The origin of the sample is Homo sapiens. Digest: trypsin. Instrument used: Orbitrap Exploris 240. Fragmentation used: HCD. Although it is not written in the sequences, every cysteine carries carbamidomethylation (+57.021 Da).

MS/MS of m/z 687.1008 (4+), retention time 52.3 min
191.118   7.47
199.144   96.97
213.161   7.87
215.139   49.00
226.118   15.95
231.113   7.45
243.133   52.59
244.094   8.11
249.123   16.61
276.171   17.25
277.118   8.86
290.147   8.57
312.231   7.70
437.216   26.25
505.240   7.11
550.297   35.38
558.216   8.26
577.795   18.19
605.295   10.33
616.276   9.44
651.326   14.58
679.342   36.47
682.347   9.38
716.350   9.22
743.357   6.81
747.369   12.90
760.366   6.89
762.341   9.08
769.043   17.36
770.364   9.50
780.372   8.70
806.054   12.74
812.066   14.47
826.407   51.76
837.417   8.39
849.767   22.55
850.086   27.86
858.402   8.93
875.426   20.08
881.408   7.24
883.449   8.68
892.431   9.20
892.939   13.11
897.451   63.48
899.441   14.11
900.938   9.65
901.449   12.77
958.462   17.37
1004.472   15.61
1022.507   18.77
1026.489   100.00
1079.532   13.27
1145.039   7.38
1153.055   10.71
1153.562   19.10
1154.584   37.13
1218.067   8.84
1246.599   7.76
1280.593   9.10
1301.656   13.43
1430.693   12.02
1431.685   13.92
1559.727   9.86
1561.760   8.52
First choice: VVIEFNKDQLEEFKEAFELFDR (0.99)
Matched intensity: 75% | Cleavages seen: 18 of 21 | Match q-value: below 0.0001 | Precursor neutral mass: 2744.374 Da | Order not shown by the fragments: Q9-L10, D21-R22
Peak assignments: 199.144 (b2); 213.161 (internal-VI); 215.139 (internal-IE-CO); 243.133 (internal-IE); 244.094 (internal-DQ); 249.123 (internal-EF-CO); 276.171 (internal-FK); 277.118 (internal-EF); 290.147 (y2); 312.231 (b3); 437.216 (y3); 505.240 (y8-NH3(2+)); 550.297 (y4); 577.795 (y9(2+)); 651.326 (y10(2+)); 679.342 (y5); 769.043 (y18(3+)); 780.372 (y12(2+)); 812.066 (y19(3+)); 826.407 (y6); 849.767 (y20(3+)); 892.431 (y14-NH3(2+)); 892.939 (y14-NH3(2+) isotope); 897.451 (y7); 900.938 (y14(2+)); 958.462 (y15(2+)); 1022.507 (y16(2+)); 1026.489 (y8); 1079.532 (y17(2+)); 1153.055 (y18(2+)); 1153.562 (y18(2+) isotope); 1154.584 (y9); 1301.656 (y10); 1430.693 (y11); 1431.685 (y11 isotope); 1559.727 (y12)